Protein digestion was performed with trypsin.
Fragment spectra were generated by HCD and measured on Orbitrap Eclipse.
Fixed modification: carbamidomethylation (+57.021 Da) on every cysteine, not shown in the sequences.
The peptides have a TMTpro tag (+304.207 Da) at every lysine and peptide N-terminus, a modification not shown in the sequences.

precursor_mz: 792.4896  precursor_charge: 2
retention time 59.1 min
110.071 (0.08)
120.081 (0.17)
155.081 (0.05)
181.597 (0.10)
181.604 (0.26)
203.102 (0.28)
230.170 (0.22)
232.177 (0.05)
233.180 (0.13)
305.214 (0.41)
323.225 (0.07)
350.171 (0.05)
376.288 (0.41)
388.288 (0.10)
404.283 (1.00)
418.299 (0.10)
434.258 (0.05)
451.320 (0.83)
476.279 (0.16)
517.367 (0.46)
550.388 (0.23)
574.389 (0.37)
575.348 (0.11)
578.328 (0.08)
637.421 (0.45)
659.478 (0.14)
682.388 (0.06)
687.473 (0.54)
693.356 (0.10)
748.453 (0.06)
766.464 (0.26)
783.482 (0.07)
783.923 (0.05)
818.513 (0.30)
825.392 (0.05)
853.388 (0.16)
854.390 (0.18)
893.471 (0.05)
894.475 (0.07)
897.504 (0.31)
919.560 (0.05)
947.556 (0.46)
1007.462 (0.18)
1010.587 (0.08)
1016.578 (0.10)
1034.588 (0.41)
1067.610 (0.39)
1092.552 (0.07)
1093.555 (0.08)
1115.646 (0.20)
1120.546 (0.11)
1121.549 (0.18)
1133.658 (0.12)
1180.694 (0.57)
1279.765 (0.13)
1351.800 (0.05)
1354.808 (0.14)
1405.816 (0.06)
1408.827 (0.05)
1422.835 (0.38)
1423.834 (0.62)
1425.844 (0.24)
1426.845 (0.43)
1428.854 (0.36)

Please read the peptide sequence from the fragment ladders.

A neutral mass of 1582.965 Da follows from the precursor at m/z 792.4896 with charge 2+.

y series, C-terminal residue first, counted from water plus a proton (19.018):
y1 451.320: +432.302 = K(+304.21)
y2 550.388: +99.068 = V
y3 637.421: +87.033 = S
y4 766.464: +129.043 = E
y5 897.504: +131.040 = M
y6 1010.587: +113.083 = L/I
y7 1067.610: +57.023 = G
y8 1180.694: +113.084 = L/I
Step from the last y ion to MH+: 403.28 = V with the terminal +304.21

b ladder, read from the N-terminal end, beginning with a proton (1.007):
b1 404.283: +403.276 = V with the terminal +304.21
b2 517.367: +113.084 = L/I
b3 574.389: +57.022 = G
b4 687.473: +113.084 = L/I
b5 818.513: +131.040 = M
b6 947.556: +129.043 = E
b7 1034.588: +87.032 = S
b8 1133.658: +99.070 = V
Step from the last b ion to MH+ less water: 432.30 = K(+304.21)

The peptide assignment is VLGLMESVK, for which the calculated mass is 1582.961 Da. The masses do not tell L from I, so that choice is not read from the ladders.

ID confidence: 99%
Identified fragments: 305.21 -> tag ion; 376.29 -> a1; 404.28 -> b1; 451.32 -> y1; 517.37 -> b2; 550.39 -> y2; 574.39 -> b3; 637.42 -> y3; 659.48 -> a4; 687.47 -> b4; 748.45 -> y4-H2O; 766.46 -> y4; 783.48 -> precursor-H2O^2; 818.51 -> b5; 897.50 -> y5; 919.56 -> a6; 947.56 -> b6; 1010.59 -> y6; 1016.58 -> b7-H2O; 1034.59 -> b7; 1067.61 -> y7; 1115.65 -> b8-H2O; 1133.66 -> b8; 1180.69 -> y8